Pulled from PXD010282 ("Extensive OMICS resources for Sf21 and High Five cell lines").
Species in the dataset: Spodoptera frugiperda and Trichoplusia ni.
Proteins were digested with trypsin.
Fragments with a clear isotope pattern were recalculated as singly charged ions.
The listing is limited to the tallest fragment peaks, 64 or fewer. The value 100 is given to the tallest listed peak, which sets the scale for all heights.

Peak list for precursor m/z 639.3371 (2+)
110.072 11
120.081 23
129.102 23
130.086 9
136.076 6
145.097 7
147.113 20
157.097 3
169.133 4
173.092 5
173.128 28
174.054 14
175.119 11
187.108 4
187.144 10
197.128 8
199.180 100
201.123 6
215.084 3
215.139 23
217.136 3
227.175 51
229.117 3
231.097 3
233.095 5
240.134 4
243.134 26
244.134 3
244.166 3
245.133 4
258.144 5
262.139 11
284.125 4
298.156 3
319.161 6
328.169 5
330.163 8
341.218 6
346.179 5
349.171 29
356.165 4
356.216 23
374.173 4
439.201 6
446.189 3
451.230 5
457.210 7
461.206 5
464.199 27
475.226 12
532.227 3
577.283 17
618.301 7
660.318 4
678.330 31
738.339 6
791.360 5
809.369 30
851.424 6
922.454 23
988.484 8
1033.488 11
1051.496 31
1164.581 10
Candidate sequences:
  ILELMTLDSDK	0.99
Elemental formula: C55H96N12O20S
Monoisotopic mass: 1276.6585 Da
Share of listed intensity explained: 73%
Cleavages seen: 10 of 10
Protein match: SFRICE_014381 (LOC118264435, A0A2H1WTJ1)
Residues: 558-568
Taxon: Spodoptera frugiperda
Measured neutral mass: 1276.660 Da
Residues whose order the peaks leave open: none
Assigned peaks:
110.072 11 n/a
120.081 23 n/a
129.102 23 y1-H2O
130.086 9 y1-NH3
136.076 6 n/a
145.097 7 n/a
147.113 20 y1
157.097 3 n/a
169.133 4 n/a
173.092 5 n/a
173.128 28 n/a
174.054 14 n/a
175.119 11 n/a
187.108 4 n/a
187.144 10 internal TL-CO
197.128 8 internal TL-H2O
199.180 100 a2
201.123 6 internal LD-CO
215.084 3 internal MT-H2O
215.139 23 internal TL
217.136 3 internal LM-CO
227.175 51 b2
229.117 3 internal LD
231.097 3 n/a
233.095 5 internal MT
240.134 4 n/a
243.134 26 internal LE
244.134 3 n/a
244.166 3 n/a
245.133 4 internal LM
258.144 5 n/a
262.139 11 y2
284.125 4 n/a
298.156 3 n/a
319.161 6 n/a
328.169 5 internal LMT-H2O
330.163 8 internal TLD
341.218 6 n/a
346.179 5 internal LMT
349.171 29 y3
356.165 4 internal ELM-H2O
356.216 23 b3
374.173 4 internal ELM
439.201 6 n/a
446.189 3 y4-H2O
451.230 5 n/a
457.210 7 n/a
461.206 5 internal MTLD
464.199 27 y4
475.226 12 n/a
532.227 3 n/a
577.283 17 y5
618.301 7 n/a
660.318 4 y6-H2O
678.330 31 y6
738.339 6 n/a
791.360 5 y7-H2O
809.369 30 y7
851.424 6 n/a
922.454 23 y8
988.484 8 n/a
1033.488 11 y9-H2O
1051.496 31 y9
1164.581 10 y10